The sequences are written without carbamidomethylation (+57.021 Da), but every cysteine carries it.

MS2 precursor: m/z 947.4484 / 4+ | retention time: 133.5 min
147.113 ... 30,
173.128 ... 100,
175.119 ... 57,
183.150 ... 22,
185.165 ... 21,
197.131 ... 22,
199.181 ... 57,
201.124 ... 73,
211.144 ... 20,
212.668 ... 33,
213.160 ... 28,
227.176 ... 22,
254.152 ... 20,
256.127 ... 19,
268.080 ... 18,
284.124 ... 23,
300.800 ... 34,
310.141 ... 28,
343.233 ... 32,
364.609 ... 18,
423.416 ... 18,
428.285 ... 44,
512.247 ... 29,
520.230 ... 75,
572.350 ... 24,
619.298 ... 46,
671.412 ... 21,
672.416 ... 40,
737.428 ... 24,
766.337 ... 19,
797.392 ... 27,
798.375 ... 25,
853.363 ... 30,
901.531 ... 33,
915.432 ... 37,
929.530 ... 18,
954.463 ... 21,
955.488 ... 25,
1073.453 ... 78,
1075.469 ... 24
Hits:
1. GTNTGVWVGVSGSEASEALSRDPETLLGYSM[Oxidation]VGCQR, tentative, 60%
Measured neutral mass: 3785.764 Da
Explained peaks:
147.113 ... 30 [?],
173.128 ... 100 [?],
175.119 ... 57 [y1],
183.150 ... 22 [?],
185.165 ... 21 [?],
197.131 ... 22 [?],
199.181 ... 57 [?],
201.124 ... 73 [?],
211.144 ... 20 [?],
212.668 ... 33 [?],
213.160 ... 28 [?],
227.176 ... 22 [?],
254.152 ... 20 [?],
256.127 ... 19 [?],
268.080 ... 18 [?],
284.124 ... 23 [?],
300.800 ... 34 [?],
310.141 ... 28 [?],
343.233 ... 32 [?],
364.609 ... 18 [?],
423.416 ... 18 [?],
428.285 ... 44 [?],
512.247 ... 29 [b6-H2O],
520.230 ... 75 [y4],
572.350 ... 24 [?],
619.298 ... 46 [y5],
671.412 ... 21 [?],
672.416 ... 40 [?],
737.428 ... 24 [?],
766.337 ... 19 [y6],
797.392 ... 27 [b8-H2O],
798.375 ... 25 [b8-NH3],
853.363 ... 30 [y7],
901.531 ... 33 [?],
915.432 ... 37 [?],
929.530 ... 18 [?],
954.463 ... 21 [b10-NH3],
955.488 ... 25 [?],
1073.453 ... 78 [y9],
1075.469 ... 24 [?]

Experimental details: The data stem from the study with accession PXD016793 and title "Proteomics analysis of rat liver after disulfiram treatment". Material from Rattus norvegicus was analysed. Conditions of this sample: strain: Sprague-Dawley; material: liver; treatment: disulfiram; dose: 100 mg/kg body weight; medium: standard diet; time: 12 weeks. Protein digestion was performed with trypsin. MS2 spectra: HCD, acquired on Q Exactive.